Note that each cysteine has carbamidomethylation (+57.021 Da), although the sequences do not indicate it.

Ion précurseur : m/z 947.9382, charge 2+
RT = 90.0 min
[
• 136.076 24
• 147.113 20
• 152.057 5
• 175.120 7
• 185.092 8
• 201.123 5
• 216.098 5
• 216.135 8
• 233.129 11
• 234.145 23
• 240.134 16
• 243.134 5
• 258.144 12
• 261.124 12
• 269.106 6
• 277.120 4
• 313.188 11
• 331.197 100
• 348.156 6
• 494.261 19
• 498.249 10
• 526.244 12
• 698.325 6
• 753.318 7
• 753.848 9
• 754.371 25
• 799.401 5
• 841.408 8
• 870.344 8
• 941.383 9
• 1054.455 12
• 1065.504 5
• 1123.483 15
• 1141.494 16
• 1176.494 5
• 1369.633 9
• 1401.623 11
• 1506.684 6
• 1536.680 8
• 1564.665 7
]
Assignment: GSLMHGDGDALSPYYPSK
Confidence: almost certain
Mods: none
Mass error: +2.7 ppm
Intensity explained: 87%
Bonds covered: 11 of 17
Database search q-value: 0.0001
Neutral mass: 1893.862 Da
Order taken from the database: G1-L3, G6-D9, P13-Y14
Fragment matches: 147.113 is y1, 234.145 is y2, 331.197 is y3, 494.261 is y4, 754.371 is y6, 841.408 is y7, 1369.633 is y13, 1506.684 is y14, 753.848 is y14 2+, 258.144 is b3, 526.244 is b5, 870.344 is b9, 941.383 is b10, 1054.455 is b11, 1141.494 is b12, 1564.665 is b15, 216.135 is y2-H2O, 313.188 is y3-H2O, 240.134 is b3-H2O, 1123.483 is b12-H2O, 498.249 is a5, 1536.680 is a15, 185.092 is internal SP, 201.123 is internal SL, 233.129 is internal PY-CO, 261.124 is internal PY, 269.106 is internal MH, 348.156 is internal SPY, 136.076 is immonium Y

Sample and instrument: The study covers Caenorhabditis elegans and Homo sapiens. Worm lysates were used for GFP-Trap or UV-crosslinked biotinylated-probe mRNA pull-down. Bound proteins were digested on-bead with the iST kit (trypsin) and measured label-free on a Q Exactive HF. The proteins were cleaved with trypsin. Acquisition: HCD on Q Exactive HF.